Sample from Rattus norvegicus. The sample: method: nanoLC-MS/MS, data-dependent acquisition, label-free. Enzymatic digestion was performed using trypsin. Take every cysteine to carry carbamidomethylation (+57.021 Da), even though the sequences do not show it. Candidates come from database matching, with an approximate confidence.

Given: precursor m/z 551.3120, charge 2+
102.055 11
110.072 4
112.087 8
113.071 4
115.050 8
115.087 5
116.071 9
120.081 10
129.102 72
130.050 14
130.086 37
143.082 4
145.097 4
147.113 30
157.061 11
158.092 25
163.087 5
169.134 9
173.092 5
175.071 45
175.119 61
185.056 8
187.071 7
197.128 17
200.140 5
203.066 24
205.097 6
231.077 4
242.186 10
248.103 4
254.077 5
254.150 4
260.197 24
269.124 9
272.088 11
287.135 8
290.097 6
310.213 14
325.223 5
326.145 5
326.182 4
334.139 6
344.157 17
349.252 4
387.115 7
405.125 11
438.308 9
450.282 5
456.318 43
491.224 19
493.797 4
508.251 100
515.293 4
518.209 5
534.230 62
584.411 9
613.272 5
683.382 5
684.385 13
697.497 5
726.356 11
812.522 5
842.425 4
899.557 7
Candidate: DSSDLKPVLK
How sure: very high, 99%
Modified residues: none; Elemental formula: C48H84N12O17; Bond coverage: 8 of 9; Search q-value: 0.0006; Peptide ends: one end was not made by the enzyme; Residues the ladder does not order: P7-V8
Ions assigned:
102.055 11 unknown
110.072 4 unknown
112.087 8 unknown
113.071 4 unknown
115.050 8 unknown
115.087 5 unknown
116.071 9 unknown
120.081 10 unknown
129.102 72 y1-H2O
130.050 14 unknown
130.086 37 y1-NH3
143.082 4 unknown
145.097 4 unknown
147.113 30 y1
157.061 11 unknown
158.092 25 unknown
163.087 5 unknown
169.134 9 unknown
173.092 5 unknown
175.071 45 a2
175.119 61 unknown
185.056 8 b2-H2O
187.071 7 unknown
197.128 17 unknown
200.140 5 unknown
203.066 24 b2
205.097 6 unknown
231.077 4 unknown
242.186 10 y2-H2O
248.103 4 unknown
254.077 5 unknown
254.150 4 unknown
260.197 24 y2
269.124 9 unknown
272.088 11 b3-H2O
287.135 8 unknown
290.097 6 b3
310.213 14 int. PVL
325.223 5 int. KPV
326.145 5 unknown
326.182 4 unknown
334.139 6 unknown
344.157 17 unknown
349.252 4 y6(2+)
387.115 7 b4-H2O
405.125 11 b4
438.308 9 y4-H2O
450.282 5 y8(2+)
456.318 43 y4
491.224 19 unknown
493.797 4 y9(2+)
508.251 100 unknown
515.293 4 unknown
518.209 5 b5
534.230 62 unknown
584.411 9 y5
613.272 5 unknown
683.382 5 unknown
684.385 13 unknown
697.497 5 y6
726.356 11 unknown
812.522 5 y7
842.425 4 b8
899.557 7 y8